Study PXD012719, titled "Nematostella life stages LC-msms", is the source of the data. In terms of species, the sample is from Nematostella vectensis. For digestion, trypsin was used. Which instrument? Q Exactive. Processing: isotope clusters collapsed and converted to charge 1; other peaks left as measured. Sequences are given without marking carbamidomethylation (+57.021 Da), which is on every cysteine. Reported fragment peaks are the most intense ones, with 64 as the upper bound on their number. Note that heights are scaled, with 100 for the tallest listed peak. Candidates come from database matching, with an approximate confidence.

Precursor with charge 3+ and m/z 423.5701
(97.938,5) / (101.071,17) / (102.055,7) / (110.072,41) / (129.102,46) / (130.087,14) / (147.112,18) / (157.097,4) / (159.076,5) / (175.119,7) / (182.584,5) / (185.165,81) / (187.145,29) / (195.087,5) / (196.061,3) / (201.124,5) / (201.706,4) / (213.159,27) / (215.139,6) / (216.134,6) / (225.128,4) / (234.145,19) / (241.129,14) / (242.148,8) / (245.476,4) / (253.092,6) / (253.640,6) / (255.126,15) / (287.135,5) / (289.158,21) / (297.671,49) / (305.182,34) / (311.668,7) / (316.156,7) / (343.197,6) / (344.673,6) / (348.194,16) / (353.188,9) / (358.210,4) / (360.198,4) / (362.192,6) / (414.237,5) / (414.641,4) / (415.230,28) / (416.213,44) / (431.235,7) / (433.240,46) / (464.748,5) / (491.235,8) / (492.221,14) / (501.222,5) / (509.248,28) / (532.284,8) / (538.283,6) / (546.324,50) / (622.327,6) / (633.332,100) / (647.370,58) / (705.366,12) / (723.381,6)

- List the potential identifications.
  KDHGAITIQASK
How sure: 0.99

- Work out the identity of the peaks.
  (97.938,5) ? / (101.071,17) Imm-Q / (102.055,7) ? / (110.072,41) Imm-H / (129.102,46) y1-18 / (130.087,14) y1-17 / (147.112,18) y1 / (157.097,4) ? / (159.076,5) internal AS / (175.119,7) ? / (182.584,5) b3-17^2 / (185.165,81) ? / (187.145,29) internal IT-28 / (195.087,5) internal HG / (196.061,3) ? / (201.124,5) ? / (201.706,4) ? / (213.159,27) ? / (215.139,6) internal IT / (216.134,6) a2 / (225.128,4) ? / (234.145,19) y2 / (241.129,14) ? / (242.148,8) internal IQ / (245.476,4) ? / (253.092,6) internal DH / (253.640,6) ? / (255.126,15) b5^2 / (287.135,5) internal QAS / (289.158,21) ? / (297.671,49) ? / (305.182,34) y3 / (311.668,7) b6^2 / (316.156,7) ? / (343.197,6) internal TIQ / (344.673,6) ? / (348.194,16) ? / (353.188,9) a3 / (358.210,4) ? / (360.198,4) ? / (362.192,6) b7^2 / (414.237,5) internal TIQA / (414.641,4) ? / (415.230,28) y4-18 / (416.213,44) y4-17 / (431.235,7) ? / (433.240,46) y4 / (464.748,5) ? / (491.235,8) b5-18 / (492.221,14) b5-17 / (501.222,5) ? / (509.248,28) b5 / (532.284,8) ? / (538.283,6) ? / (546.324,50) y5 / (622.327,6) b6 / (633.332,100) ? / (647.370,58) y6 / (705.366,12) b7-18 / (723.381,6) b7

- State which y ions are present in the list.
  y1, y2, y3, y4, y5 and y6.

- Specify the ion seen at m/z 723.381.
  Identity of m/z 723.381: b7 - the first 7 residues (KDHGAIT), charge 1+.

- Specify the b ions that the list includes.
  b5, b6 and b7.

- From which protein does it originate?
  Profilin (NEMVEDRAFT_v1g246711, A7SQ65), residues 96 to 107.